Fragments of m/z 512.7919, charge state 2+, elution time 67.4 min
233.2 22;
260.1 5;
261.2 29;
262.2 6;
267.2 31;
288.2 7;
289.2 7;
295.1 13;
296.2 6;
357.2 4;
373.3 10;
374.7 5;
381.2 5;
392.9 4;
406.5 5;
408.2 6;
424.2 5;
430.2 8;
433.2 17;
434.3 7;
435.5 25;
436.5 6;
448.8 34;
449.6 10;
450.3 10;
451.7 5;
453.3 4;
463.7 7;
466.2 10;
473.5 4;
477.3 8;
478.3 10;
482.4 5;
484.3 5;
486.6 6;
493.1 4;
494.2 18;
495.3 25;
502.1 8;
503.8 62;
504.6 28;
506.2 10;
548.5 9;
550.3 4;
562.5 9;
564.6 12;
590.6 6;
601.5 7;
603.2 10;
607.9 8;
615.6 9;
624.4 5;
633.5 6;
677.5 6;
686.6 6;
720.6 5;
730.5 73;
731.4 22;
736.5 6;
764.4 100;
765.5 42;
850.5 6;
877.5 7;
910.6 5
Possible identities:
1. FLSEIFLR (prob. 99%)
Modifications: none
Theoretical neutral mass: 1023.5753 Da
Mass error: -5.9 ppm
Intensity explained: 38%
Bonds covered: 7 of 7
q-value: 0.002
Protein match: Chromodomain-helicase-DNA-binding protein 6 (CHD6, Q8TD26)
Protein positions: 499-506
Observed mass: 1023.569 Da
Termini: one end was not made by the enzyme
Residues whose order the peaks leave open: none
Assignments: 288.2 y2; 435.5 y3; 548.5 y4; 677.5 y5; 764.4 y6; 877.5 y7; 261.2 b2; 477.3 b4; 850.5 b7; 233.2 a2; 503.8 p-H2O^2; 436.5 y3 isotope; 765.5 y6 isotope

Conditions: Source organism: Homo sapiens. The protein sample was treated with trypsin for digestion. Which instrument and fragmentation? LTQ Orbitrap Velos and CID. Low-resolution MS/MS; allow 0.5 m/z on fragment masses.